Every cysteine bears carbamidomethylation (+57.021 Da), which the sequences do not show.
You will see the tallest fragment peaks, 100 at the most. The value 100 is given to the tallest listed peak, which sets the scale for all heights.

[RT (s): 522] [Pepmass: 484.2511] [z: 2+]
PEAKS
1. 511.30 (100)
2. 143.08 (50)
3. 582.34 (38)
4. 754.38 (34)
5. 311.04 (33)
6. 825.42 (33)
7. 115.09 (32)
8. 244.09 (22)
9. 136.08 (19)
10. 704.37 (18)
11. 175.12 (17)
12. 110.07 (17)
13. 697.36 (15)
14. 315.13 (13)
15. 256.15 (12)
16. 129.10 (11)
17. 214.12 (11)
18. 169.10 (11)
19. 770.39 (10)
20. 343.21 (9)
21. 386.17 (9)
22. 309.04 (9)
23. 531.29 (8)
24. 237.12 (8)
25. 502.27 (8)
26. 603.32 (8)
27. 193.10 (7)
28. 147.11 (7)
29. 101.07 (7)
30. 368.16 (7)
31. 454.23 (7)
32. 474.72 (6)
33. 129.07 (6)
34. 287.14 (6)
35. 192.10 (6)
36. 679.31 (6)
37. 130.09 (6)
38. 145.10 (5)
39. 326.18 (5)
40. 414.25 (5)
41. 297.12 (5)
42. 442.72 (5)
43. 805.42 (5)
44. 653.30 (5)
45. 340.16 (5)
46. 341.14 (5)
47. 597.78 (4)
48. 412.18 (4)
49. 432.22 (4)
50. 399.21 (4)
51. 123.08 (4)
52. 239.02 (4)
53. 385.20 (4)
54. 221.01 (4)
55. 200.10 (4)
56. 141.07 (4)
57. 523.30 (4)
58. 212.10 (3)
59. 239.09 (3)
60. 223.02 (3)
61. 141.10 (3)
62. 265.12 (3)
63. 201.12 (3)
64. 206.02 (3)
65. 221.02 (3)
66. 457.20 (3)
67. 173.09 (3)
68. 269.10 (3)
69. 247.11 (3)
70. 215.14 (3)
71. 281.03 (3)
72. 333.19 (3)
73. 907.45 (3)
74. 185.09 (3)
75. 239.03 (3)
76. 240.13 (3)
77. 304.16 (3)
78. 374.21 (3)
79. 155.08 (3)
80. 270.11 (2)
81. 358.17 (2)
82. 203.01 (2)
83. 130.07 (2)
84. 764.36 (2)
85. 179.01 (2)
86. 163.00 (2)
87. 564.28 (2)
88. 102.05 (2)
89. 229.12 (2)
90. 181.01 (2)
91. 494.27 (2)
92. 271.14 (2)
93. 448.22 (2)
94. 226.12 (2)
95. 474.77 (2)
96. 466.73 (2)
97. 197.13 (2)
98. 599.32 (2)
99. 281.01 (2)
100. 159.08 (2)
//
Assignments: {"175.12": "y1+", "343.21": "y3+", "414.25": "y4+", "511.30": "y5+", "256.15": "y5++", "582.34": "y6+", "697.36": "y7+", "754.38": "y8+", "825.42": "y9+", "143.08": "b2+", "214.12": "b3+", "271.14": "b4+", "386.17": "b5+", "457.20": "b6+", "326.18": "y3-NH3+", "494.27": "y5-NH3+", "368.16": "b5-H2O+", "115.09": "a2+", "358.17": "a5+", "101.07": "internal AG-CO", "129.07": "internal AG", "141.10": "internal AP-CO", "169.10": "internal AP", "200.10": "internal AAG", "240.13": "internal APA", "244.09": "internal AGD", "315.13": "internal AAGD", "341.14": "internal GDAP"}
Best hit: AAAGDAPAPAR, 0.99
Mods: none | Precursor mass error: -0.7 ppm | Cleavages seen: 8 of 10 | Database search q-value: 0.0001 | Measured neutral mass: 966.488 Da

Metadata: The proteins were cleaved with trypsin. The mass spectrometer used was Orbitrap Exploris 480, with HCD as the fragmentation method.